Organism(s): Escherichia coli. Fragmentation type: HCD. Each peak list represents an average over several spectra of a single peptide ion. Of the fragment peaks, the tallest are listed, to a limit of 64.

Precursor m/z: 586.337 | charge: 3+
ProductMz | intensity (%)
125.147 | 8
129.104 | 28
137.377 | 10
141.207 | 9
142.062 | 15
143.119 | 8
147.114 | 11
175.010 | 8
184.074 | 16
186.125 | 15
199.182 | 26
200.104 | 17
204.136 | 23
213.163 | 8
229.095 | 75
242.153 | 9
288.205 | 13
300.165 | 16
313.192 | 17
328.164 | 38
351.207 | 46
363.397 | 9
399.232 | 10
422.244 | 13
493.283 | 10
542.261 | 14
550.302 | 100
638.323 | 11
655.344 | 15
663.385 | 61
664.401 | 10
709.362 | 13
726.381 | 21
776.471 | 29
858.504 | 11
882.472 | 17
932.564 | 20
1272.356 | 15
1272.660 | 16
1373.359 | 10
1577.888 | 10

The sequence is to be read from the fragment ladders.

A neutral mass of 1755.989 Da follows from the precursor at m/z 586.337 with charge 3+.

y-ion series, C-terminus onward, starting at 19.018 (water plus a proton):
y1 147.114: +128.096 = K
y2 204.136: +57.022 = G
y3 351.207: +147.071 = F
y4 422.244: +71.037 = A
y5 493.283: +71.039 = A
y6 550.302: +57.019 = G
y7 663.385: +113.083 = L/I
y8 776.471: +113.086 = L/I
y ion 932.564: +156.093 = tentatively R, or G + V, order unknown
From the last y ion to the whole peptide (MH+): 824.43 = residues not identified by this step

b ions in order from the N-terminus, measured from a proton (1.007):
b2 229.095: +228.088 = tentatively M + P, or N + N, order unknown
b3 328.164: +99.069 = V
b5 542.261: +214.097 = tentatively D + V, order unknown
b6 655.344: +113.083 = L/I
b7 726.381: +71.037 = A
b ion 882.472: +156.091 = tentatively R, or G + V, order unknown

b 726.381 plus y 932.564 differs from the neutral mass plus two protons by 99.06 = V
b 882.472 plus y 932.564 differs from the neutral mass plus two protons by 57.03 = G
b 882.472 plus y 776.471 differs from the neutral mass plus two protons by 99.06 = V

The steps fix [gap 228.088]V[gap 214.097]LAVGVLLGAAFGK, where a mass stands for residues that they leave open. Read L as L or I.

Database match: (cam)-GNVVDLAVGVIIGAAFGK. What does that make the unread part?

(cam)-GN weighs 228.086, for the gap of 228.088.
VD weighs 214.095, for the gap of 214.097.
Its calculated mass is 1755.988 Da, and the precursor gives 1755.989.

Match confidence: secure, 99%
Ions assigned: y1 +K = 147.114, y2 +G = 204.136, y3 +F = 351.207, y4 +A = 422.244, y5 +A = 493.283, y6 +G = 550.302, y7 +I = 663.385, y8 +I = 776.471, y10 +GV = 932.564, b2 +(cam)-GN = 229.095, b3 +V = 328.164, b5 +VD = 542.261, b6 +L = 655.344, b7 +A = 726.381, b9 +VG = 882.472, y1-H2O = 129.104, y2-H2O = 186.125, b6-NH3 = 638.323, b7-NH3 = 709.362, a3 = 300.165, int GAA = 200.104, int VI = 213.163, int IGA = 242.153, int NVV = 313.192, int VDLA = 399.232